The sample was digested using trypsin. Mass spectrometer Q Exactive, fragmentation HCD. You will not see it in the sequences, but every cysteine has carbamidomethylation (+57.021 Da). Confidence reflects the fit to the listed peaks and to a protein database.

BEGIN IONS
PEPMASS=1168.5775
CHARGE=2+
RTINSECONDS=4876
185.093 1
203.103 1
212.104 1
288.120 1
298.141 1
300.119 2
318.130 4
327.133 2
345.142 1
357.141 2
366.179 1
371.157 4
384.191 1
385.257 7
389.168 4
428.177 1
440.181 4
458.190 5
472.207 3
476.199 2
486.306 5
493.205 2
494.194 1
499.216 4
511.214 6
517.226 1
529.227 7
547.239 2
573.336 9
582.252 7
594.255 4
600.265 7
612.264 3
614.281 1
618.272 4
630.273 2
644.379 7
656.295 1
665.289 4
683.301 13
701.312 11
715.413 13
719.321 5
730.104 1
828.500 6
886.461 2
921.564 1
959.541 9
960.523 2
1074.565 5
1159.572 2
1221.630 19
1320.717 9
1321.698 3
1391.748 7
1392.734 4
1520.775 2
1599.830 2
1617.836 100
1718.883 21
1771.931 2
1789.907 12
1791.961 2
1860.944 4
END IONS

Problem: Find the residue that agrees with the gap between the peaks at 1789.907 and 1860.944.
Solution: Taking the difference yields 71.037, in agreement with alanine (A), residue mass 71.037.

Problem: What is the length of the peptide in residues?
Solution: 23 residues.

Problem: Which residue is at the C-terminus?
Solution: It is arginine (R).

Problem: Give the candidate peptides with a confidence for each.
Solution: TTDASAATPEAVFDMIAASTPLR (prob. 0.99)

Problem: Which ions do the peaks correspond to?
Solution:
mz,ion
185.093,b2-H2O
203.103,b2
288.120,internal TDA
298.141,internal PEA
300.119,b3-H2O
318.130,b3
345.142,internal DASA
371.157,b4-H2O
385.257,y3
389.168,b4
458.190,b5-H2O
476.199,b5
486.306,y4
529.227,b6-H2O
547.239,b6
573.336,y5
600.265,b7-H2O
618.272,b7
644.379,y6
701.312,b8-H2O
715.413,y7
719.321,b8
828.500,y8
886.461,y17-H2O++
959.541,y9
1074.565,y10
1159.572,parent-H2O++
1221.630,y11
1320.717,y12
1391.748,y13
1520.775,y14
1599.830,y15-H2O
1617.836,y15
1718.883,y16
1771.931,y17-H2O
1789.907,y17
1860.944,y18